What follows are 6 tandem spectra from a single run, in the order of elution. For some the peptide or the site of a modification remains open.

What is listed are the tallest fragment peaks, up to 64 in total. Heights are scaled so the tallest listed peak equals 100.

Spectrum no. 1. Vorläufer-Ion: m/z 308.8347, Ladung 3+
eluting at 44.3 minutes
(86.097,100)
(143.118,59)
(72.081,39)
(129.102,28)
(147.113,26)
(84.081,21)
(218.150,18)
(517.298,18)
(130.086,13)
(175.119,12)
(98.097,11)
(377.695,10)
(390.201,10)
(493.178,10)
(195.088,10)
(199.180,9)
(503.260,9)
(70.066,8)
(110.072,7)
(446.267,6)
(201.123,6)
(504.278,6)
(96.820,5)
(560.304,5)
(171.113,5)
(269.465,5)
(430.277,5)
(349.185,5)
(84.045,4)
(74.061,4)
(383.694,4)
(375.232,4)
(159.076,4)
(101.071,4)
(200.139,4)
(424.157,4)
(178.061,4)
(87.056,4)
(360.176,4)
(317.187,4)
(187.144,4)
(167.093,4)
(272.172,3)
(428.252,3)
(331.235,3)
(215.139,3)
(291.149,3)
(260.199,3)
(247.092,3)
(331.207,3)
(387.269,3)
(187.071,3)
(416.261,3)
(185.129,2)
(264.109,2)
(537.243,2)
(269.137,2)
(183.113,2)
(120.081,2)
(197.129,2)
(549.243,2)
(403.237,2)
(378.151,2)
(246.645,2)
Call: (+57.02)-LGHNDLAK
Match probability: 0.65
Next best: LGH(+57.02)NDLAK - 0.05
Marked peaks (best match): y1++ 74.061, immonium K-NH3 84.081, immonium L/I 86.097, immonium N 87.056, immonium H 110.072, y1-H2O 129.102, y1-NH3 130.086, a1 143.118, y1 147.113, internal GH-CO 167.093, b1 171.113, internal LA 185.129, internal GH 195.088, a2 200.139, y2-NH3 201.123, y2 218.150, y3 331.235, y6++ 349.185, y7++ 377.695, internal GHND 424.157, y4-H2O 428.252, y5 560.304

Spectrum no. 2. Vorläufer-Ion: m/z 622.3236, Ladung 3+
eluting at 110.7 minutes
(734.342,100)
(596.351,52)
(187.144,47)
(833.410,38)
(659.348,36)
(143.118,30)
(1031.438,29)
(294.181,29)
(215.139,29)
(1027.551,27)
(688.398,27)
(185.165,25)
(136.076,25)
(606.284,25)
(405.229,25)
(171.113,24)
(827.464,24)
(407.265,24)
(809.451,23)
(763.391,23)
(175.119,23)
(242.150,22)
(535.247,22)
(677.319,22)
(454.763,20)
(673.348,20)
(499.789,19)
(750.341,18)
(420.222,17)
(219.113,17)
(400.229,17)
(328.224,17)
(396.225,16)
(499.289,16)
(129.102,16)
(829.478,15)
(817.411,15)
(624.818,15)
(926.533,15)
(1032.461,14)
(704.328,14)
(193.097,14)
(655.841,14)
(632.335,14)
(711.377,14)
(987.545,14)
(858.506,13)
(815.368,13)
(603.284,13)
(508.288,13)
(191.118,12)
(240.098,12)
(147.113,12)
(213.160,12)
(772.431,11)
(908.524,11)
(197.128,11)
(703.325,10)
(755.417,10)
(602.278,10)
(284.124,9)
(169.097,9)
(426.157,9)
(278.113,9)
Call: AFVEAPPPGQSADPVPQR selected as M+2
Match probability: 0.90
Molecular formula: C83H127N23O26 | Cleavages seen: 7 of 17
Marked peaks: y1 175.119, a2 191.118, b2 219.113, y3 400.229, y5 596.351, y12++ 624.818, y13++ 673.348, y6 711.377

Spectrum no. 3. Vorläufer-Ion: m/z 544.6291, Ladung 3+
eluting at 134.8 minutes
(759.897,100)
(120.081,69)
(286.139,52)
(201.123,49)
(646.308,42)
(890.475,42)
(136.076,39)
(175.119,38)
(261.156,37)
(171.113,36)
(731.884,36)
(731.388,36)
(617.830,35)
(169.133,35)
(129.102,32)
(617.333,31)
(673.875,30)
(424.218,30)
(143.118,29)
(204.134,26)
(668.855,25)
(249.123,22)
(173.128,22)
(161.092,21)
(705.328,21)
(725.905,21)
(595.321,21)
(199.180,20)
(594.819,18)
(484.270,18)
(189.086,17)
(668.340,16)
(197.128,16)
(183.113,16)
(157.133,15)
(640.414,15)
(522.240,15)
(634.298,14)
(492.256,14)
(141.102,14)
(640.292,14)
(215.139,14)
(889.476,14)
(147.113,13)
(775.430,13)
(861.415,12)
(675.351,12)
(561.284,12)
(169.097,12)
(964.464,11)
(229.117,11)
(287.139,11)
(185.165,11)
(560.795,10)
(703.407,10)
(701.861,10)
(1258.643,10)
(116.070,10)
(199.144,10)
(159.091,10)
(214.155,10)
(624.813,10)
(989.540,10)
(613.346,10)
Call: LGDLLRPLNSEYGK(+57.02)
Match probability: 0.50
Next best: LGDLLRPLNSE(+57.02)YGK - 0.05
Marked peaks (best match): immonium Y 136.076, a2 143.118, b2 171.113, y1 204.134, y2 261.156, b3 286.139, y3 424.218, y9++ 560.795, y10++ 617.333, y10++ iso1 617.830, y5 640.292, y11++ 673.875, y12++ 731.388, y12++ iso1 731.884, y13++ 759.897, y8 964.464

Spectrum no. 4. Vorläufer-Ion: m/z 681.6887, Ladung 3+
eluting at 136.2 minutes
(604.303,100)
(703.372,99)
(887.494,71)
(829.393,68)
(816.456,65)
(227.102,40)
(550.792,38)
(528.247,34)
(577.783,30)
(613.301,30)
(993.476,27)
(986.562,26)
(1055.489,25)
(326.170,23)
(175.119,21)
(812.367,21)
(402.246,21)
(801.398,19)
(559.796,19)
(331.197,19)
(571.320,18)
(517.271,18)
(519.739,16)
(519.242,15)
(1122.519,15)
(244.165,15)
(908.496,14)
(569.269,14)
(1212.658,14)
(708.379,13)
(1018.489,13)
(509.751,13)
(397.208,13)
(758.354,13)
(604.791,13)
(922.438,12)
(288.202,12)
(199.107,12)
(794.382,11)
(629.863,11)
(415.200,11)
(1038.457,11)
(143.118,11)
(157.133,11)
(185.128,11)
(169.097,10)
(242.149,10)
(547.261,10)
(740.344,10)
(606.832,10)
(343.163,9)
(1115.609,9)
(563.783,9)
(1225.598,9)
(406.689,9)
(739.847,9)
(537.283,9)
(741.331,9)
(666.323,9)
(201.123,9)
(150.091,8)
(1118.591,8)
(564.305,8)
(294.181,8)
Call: QFRDPNAPEVALVSDQVR selected as M+2
Match probability: 0.99
Molecular formula: C88H141N27O29 | Cleavages seen: 12 of 17
Marked peaks: internal AL-CO 157.133, internal AP 169.097, y1 175.119, internal AL 185.128, internal PE-CO 199.107, internal PE 227.102, internal PEV 326.170, internal DQV 343.163, internal APEV 397.208, y3 402.246, b7-NH3++ 406.689, b7++ 415.200, y4 517.271, b9-H2O++ 519.242, b9-NH3++ 519.739, b9++ 528.247, b4 547.261, b10-NH3++ 569.269, b10++ 577.783, y5 604.303, b11-NH3++ 604.791, y11++ 606.832, b11++ 613.301, y6 703.372, b6-H2O 740.344, b6-NH3 741.331, b6 758.354, a7 801.398, b7-NH3 812.367, y7 816.456, b7 829.393, y8 887.494, y9 986.562, b9-NH3 1038.457, b9 1055.489, y10 1115.609, y11 1212.658, b11 1225.598

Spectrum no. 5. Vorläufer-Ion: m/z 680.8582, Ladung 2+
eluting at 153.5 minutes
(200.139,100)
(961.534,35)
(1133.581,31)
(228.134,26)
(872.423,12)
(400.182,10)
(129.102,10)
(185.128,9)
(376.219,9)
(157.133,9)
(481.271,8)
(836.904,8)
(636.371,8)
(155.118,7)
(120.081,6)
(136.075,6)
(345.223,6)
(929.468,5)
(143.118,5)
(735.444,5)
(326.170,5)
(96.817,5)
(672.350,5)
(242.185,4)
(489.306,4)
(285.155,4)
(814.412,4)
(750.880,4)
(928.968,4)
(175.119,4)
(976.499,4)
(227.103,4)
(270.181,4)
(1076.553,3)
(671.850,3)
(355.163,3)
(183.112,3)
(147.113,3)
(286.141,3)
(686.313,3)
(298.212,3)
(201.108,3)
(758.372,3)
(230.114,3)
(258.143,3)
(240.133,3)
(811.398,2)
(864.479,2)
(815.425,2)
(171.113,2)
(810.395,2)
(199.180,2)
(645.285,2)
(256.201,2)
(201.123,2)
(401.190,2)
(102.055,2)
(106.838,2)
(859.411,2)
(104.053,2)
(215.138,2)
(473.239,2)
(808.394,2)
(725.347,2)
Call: (+57.02)-GLGDPEVFLTQK
Match probability: 0.70
Marked peaks: immonium E 102.055, immonium F 120.081, y1-H2O 129.102, internal LG-CO 143.118, y1 147.113, internal LG 171.113, a2 200.139, internal LT 215.138, internal PE 227.103, b2 228.134, internal TQ 230.114, y2-NH3 258.143, b3 285.155, internal LGD 286.141, internal PEV 326.170, y3 376.219, b4 400.182, internal PEVF 473.239, y8++ 481.271, y4 489.306, y5 636.371, p-H2O++ 671.850, p-NH3++ 672.350, b7 725.347, y6 735.444, y7 864.479, y8 961.534, y9 1076.553, y10 1133.581

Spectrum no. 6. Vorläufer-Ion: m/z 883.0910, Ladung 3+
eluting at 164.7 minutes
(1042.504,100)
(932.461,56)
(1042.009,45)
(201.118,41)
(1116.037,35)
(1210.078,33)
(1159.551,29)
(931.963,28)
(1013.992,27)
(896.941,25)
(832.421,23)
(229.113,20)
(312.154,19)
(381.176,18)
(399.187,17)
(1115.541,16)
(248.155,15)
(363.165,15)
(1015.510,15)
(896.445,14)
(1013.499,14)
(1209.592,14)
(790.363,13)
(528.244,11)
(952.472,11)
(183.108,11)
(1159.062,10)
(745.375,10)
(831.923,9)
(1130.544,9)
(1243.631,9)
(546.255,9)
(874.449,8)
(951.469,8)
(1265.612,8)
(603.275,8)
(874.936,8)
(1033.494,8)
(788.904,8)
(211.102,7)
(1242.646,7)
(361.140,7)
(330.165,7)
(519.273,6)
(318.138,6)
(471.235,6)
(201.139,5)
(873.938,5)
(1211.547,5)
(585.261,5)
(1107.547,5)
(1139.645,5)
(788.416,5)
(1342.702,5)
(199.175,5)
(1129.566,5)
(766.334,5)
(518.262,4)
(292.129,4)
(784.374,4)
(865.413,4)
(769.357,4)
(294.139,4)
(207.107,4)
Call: EVTSFGYAESSFVLN(+0.98)NRPEAAETK
Match probability: 0.90
Next best: EVTSFGYAESSFVLNN(+0.98)RPEAAETK - 0.05
Molecular formula: C116H175N29O42 | Error: +2.4 ppm | Cleavages seen: 14 of 23
Marked peaks (best match): internal SFG 292.129, b3-H2O 312.154, b3 330.165, b4-H2O 399.187, y5 519.273, b5-H2O 546.255, b6-H2O 603.275, y7 745.375, y14++ 788.904, y15++ 832.421, y16++ 896.941, y17++ 932.461, y18++ 1013.992, y19-H2O++ 1033.494, y19++ 1042.504, y20++ 1116.037, y10 1130.544, y21++ 1159.551, y22++ 1210.078, y11 1243.631, y12 1342.702

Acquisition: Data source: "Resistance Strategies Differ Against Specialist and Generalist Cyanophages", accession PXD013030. Recorded for this sample: organism: Synechococcus; treatment: cyanophage infection. Peptides were produced with trypsin as the protease. Precursors were fragmented using HCD; instrument: Q Exactive.